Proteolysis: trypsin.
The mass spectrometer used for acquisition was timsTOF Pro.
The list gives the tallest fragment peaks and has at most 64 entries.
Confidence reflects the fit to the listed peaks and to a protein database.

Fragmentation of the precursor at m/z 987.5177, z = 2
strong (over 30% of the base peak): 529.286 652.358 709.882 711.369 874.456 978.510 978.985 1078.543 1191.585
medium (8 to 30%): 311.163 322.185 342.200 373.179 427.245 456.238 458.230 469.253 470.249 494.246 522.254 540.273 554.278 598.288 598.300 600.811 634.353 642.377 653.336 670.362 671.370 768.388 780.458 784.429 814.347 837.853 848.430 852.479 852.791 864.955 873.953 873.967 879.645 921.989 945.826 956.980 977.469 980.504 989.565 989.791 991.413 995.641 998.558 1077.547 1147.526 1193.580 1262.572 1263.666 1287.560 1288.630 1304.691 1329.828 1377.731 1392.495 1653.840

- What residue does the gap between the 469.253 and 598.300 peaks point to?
  A difference of 129.047 is observed; it matches glutamate (E), residue mass 129.043.

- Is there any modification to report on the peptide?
  The answer is no.

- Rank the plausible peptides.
  NLTEVLLNTQHLEFFR [99%]

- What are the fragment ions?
  322.185 = y2; 469.253 = y3; 598.300 = y4; 711.369 = y5; 848.430 = y6; 1077.547 = y8; 1191.585 = y9; 1304.691 = y10; 873.967 = y14²⁺; 458.230 = b4; 998.558 = b9; 1263.666 = b11; 864.955 = y14-H2O²⁺; 921.989 = y15-NH3²⁺; 540.273 = b5-NH3; 652.358 = b6-H2O; 978.510 = parent-H2O²⁺; 342.200 = int(EVL)

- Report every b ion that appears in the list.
  b4, b9 and b11.

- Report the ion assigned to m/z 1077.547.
  It is y8 at m/z 1077.547: the last 8 residues (TQHLEFFR), charge 1+.

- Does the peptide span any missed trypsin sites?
  The peptide contains none.

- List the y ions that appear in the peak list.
  y2, y3, y4, y5, y6, y8, y9, y10 and y14.